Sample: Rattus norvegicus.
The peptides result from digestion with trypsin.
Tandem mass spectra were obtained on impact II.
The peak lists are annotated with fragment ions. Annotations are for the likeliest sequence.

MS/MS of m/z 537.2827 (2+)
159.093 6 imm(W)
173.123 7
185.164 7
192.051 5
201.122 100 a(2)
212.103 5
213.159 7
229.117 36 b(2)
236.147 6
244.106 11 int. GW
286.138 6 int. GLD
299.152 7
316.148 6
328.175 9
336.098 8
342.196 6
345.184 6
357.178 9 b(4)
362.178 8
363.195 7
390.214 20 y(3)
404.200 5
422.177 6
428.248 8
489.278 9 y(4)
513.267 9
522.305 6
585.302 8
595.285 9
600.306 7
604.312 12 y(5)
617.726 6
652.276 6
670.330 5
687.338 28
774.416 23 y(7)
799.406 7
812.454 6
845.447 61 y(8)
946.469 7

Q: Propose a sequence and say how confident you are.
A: DLAGLDVGWK
Conf.: 99%

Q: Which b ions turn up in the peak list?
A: b2 and b4.

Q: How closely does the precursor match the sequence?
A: The computed m/z is 537.2849; the error is therefore -4.2 ppm.

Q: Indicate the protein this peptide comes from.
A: Peroxisomal bifunctional enzyme (Ehhadh, P07896), residues 522 to 531.